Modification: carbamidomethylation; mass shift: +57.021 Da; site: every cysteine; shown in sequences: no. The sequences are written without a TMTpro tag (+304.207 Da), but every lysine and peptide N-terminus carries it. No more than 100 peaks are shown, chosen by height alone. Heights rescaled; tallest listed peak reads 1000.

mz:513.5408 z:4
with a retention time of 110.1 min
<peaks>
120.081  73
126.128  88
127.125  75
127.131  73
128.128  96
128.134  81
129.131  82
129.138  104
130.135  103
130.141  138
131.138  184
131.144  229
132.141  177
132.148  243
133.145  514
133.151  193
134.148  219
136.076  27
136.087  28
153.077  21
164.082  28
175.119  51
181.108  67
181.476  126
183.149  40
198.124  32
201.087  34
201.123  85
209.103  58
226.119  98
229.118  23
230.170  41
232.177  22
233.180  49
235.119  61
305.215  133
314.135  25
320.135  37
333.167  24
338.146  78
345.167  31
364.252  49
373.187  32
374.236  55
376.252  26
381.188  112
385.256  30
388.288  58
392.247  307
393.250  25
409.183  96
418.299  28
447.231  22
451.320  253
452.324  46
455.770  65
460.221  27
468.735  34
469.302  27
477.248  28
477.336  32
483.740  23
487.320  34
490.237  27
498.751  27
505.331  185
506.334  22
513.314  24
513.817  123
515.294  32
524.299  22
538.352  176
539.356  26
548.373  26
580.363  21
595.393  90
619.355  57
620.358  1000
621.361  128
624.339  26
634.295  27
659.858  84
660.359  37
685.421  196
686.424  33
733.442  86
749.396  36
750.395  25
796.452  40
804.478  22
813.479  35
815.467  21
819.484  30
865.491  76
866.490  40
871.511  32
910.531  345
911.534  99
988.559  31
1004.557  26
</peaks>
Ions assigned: 451.320 [y1 +K]; 538.352 [y2 +S]; 685.421 [y3 +F]; 813.479 [y4 +Q]; 910.531 [y5 +P]; 455.770 [y5++]; 524.299 [y6++ +H]; 624.339 [y8++ +EA]; 659.858 [y9++ +A]; 392.247 [b1 +S]; 505.331 [b2 +L]; 620.358 [b3 +D]; 733.442 [b4 +I]; 804.478 [b5 +A]; 1004.557 [b7 +EA]; 796.452 [y4-NH3]; 515.294 [y6-H2O++]; 487.320 [b2-H2O]; 364.252 [a1]; 477.336 [a2]; 181.108 [AH-CO internal]; 198.124 [PQ-CO internal]; 201.087 [AE internal]; 201.123 [LD-CO internal]; 209.103 [AH internal]; 226.119 [PQ internal]; 229.118 [LD internal]; 235.119 [HP internal]; 320.135 [EAH-H2O internal]; 338.146 [EAH internal]; 373.187 [PQF internal]; 409.183 [AEAH internal]; 460.221 [PQFS internal]; 120.081 [imm F]; 305.215 [whole tag]; 126.128 [reporter]; 127.125 [reporter]; 127.131 [reporter]; 128.128 [reporter]; 128.134 [reporter]; 129.131 [reporter]; 129.138 [reporter]; 130.135 [reporter]; 130.141 [reporter]; 131.138 [reporter]; 131.144 [reporter]; 132.141 [reporter]; 132.148 [reporter]; 133.145 [reporter]; 133.151 [reporter]; 134.148 [reporter]; 393.250 [b1 iso1]; 452.324 [y1 iso1]; 506.334 [b2 iso1]; 539.356 [y2 iso1]; 621.361 [b3 iso1]; 660.359 [y9++ iso1]; 686.424 [y3 iso1]; 911.534 [y5 iso1]
Proposed sequence: SLDIAEAHPQFSK
Conf.: almost certain
Elemental formula: C80[13C]14H149N19[15N]4O27
Calculated monoisotopic mass: 2050.1344 Da
Precursor error: -0.2 ppm
Bond coverage: 11 of 12
Neutral mass: 2050.134 Da

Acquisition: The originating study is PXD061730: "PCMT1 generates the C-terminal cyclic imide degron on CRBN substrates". Species listed for the study: Homo sapiens and Mus musculus. Experimental condition: run type: fraction series; material: hippocampus; tmt channels: wild type and Crbn knockout mice (4 each); fraction: 10. Protein cleavage by trypsin. Fragment spectra were generated by HCD and measured on Orbitrap Eclipse.